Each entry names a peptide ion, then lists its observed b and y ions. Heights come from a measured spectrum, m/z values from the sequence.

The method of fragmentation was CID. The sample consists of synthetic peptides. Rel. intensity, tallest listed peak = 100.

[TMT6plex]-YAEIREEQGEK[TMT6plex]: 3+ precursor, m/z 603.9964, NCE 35
1104.58|1 y7
948.48|8 y6
819.44|22 y5
717.86|17 b10++
709.38|22 y10++
706.40|11 b4
690.40|21 y4
673.86|15 y9++
653.34|1 b9++
624.82|6 b8++
609.34|100 y8++
593.31|67 b3
562.34|29 y3
560.80|19 b7++
552.80|3 y7++
505.32|7 y2
496.27|8 b6++
464.27|11 b2
431.75|10 b5++
393.23|8 b1
376.28|19 y1
253.16|3 y2++

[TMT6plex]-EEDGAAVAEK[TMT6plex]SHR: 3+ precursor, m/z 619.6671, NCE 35
1101.53|4 b9
1055.62|1 y7
972.48|1 b8
956.55|3 y6
901.45|4 b7
885.51|2 y5
841.94|30 b12++
802.38|7 b6
773.41|8 b11++
749.89|10 y12++
731.34|5 b5
729.90|5 b10++
685.37|7 y11++
660.30|3 b4
627.86|23 y10++
603.28|30 b3
599.35|100 y9++
563.83|4 y8++
528.31|6 y7++
488.26|5 b2
478.78|4 y6++
443.26|1 y5++
399.21|2 y3
378.74|7 y4++
359.21|3 b1
175.12|1 y1

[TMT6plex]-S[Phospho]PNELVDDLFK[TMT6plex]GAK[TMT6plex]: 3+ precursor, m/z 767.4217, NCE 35
1351.80|1 y8
1292.60|2 b9
1236.77|1 y7
1179.51|8 b8
1121.74|2 y6
1064.49|11 b7
1008.66|6 y5
962.99|2 b13++
952.55|100 y13++
949.46|4 b6
927.48|3 b12++
904.02|4 y12++
898.97|9 b11++
861.59|6 y4
850.39|9 b5
847.00|4 y11++
782.48|15 y10++
737.31|23 b4
725.94|16 y9++
676.40|11 y8++
618.89|49 y7++
608.26|3 b3
561.38|30 y6++
504.33|15 y3
494.22|1 b2
447.31|2 y2
431.30|6 y4++
397.17|18 b1
376.28|12 y1

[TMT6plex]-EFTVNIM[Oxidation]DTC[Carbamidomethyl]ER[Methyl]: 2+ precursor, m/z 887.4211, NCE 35
1585.71|13 b11
1456.66|2 b10
1415.63|14 y11
1296.63|5 b9
1268.56|13 y10
1195.59|54 b8
1167.51|10 y9
1080.56|11 b7
1068.44|20 y8
954.40|6 y7
933.52|35 b6
841.32|15 y6
820.44|38 b5
708.32|2 y11++
706.40|31 b4
694.28|11 y5
634.78|2 y10++
607.33|26 b3
584.26|1 y9++
579.26|100 y4
534.73|2 y8++
506.28|18 b2
478.21|7 y3
477.70|1 y7++
359.21|19 b1
318.18|2 y2

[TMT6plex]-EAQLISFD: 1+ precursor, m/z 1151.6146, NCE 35
1018.58|65 b7
871.51|57 b6
793.41|2 y7
784.48|100 b5
671.39|81 b4
558.31|51 b3
430.25|10 b2
359.21|6 b1

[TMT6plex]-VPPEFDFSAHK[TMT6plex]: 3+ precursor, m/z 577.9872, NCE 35
1219.62|11 b9
1148.58|4 b8
1061.55|5 b7
933.50|2 y6
914.48|51 b6
818.47|5 y5
799.46|11 b5
702.36|100 y10++
678.84|22 b10++
671.40|19 y4
653.84|18 y9++
652.39|34 b4
605.31|1 y8++
584.37|12 y3
540.79|20 y7++
523.34|2 b3
513.33|70 y2
467.25|6 y6++
426.29|3 b2
409.74|43 y5++
376.28|60 y1
336.21|11 y4++
329.24|33 b1
292.69|12 y3++
257.17|35 y2++

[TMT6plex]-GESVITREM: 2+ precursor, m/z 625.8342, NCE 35
964.48|8 y8
835.43|44 y7
816.47|22 b6
748.40|8 y6
715.42|72 b5
649.33|11 y5
602.33|61 b4
551.31|81 b8++
536.25|11 y4
503.27|17 b3
486.79|100 b7++
435.20|6 y3
418.22|14 y7++
416.23|36 b2
287.19|11 b1

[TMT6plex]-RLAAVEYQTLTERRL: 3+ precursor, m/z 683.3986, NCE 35
1604.88|13 b12
1032.60|7 b7
888.53|7 y7
881.00|40 b13++
869.54|40 b6
831.96|47 y14++
802.95|27 b12++
775.42|20 y13++
740.50|13 b5
738.42|13 b11++
654.85|13 y10++
641.43|13 b4
631.36|53 b9++
590.33|100 y9++
580.83|53 b8++
573.35|7 y4
570.39|47 b3
516.81|20 b7++
444.30|20 y3
435.27|27 b6++
386.27|7 b1
222.66|20 y3++

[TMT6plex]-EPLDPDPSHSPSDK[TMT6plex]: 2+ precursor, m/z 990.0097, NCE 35
1620.81|5 y13
1603.74|8 b13
1410.67|1 y11
1304.63|3 b10
1295.64|58 y10
1217.60|4 b9
1083.56|75 y8
899.48|4 y6
896.46|51 b6
810.91|16 y13++
802.38|3 b13++
762.42|11 y5
744.86|1 b12++
684.38|100 b4
675.39|16 y4
648.33|6 y10++
569.35|4 b3
542.29|3 y8++
491.30|1 y2
456.27|2 b2
376.28|12 y1
359.21|11 b1

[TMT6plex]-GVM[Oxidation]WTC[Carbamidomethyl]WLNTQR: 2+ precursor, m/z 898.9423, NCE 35
1622.77|40 b11
1510.69|11 y11
1494.71|19 b10
1411.62|49 y10
1393.66|34 b9
1279.62|62 b8
1264.59|100 y9
1166.53|49 b7
1078.51|98 y8
980.45|45 b6
977.46|87 y7
817.43|64 y6
755.85|11 y11++
719.37|45 b4
706.32|2 y10++
632.80|13 y9++
631.35|45 y5
539.76|4 y8++
533.30|34 b3
518.27|51 y4
489.23|28 y7++
409.22|4 y6++
404.23|28 y3
386.26|77 b2
303.18|6 y2
287.19|32 b1

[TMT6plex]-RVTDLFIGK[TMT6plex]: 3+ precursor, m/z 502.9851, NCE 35
961.57|8 b6
814.50|5 b5
806.53|25 y5
701.41|3 b4
693.45|7 y4
566.34|4 b8++
546.38|23 y3
537.83|18 b7++
481.29|45 b6++
433.30|57 y2
407.75|11 b5++
376.28|5 y1
351.21|100 b4++
293.70|2 b3++
273.69|2 y3++
193.64|1 b1++

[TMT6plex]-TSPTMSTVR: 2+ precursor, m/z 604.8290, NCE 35
1034.54|54 b8
935.47|60 b7
878.44|100 y8
834.42|37 b6
791.41|99 y7
747.39|59 b5
694.36|7 y6
616.35|39 b4
593.31|24 y5
515.30|7 b3
462.27|15 y4
439.72|3 y8++
418.25|66 b2
396.21|5 y7++
375.24|8 y3
331.22|45 b1
274.19|7 y2
175.12|22 y1

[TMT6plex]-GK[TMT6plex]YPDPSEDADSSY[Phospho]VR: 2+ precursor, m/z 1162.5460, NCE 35
1680.64|1 y14
1633.81|11 b11
1518.78|3 b10
1517.58|4 y13
1447.75|11 b9
1420.53|1 y12
1332.72|2 b8
1305.50|54 y11
1208.45|10 y10
1121.41|2 y9
1116.65|1 b6
1075.49|1 b15++
1019.59|100 b5
992.37|3 y8
877.35|12 y7
807.51|8 b3
806.31|2 y6
691.28|16 y5
644.45|4 b2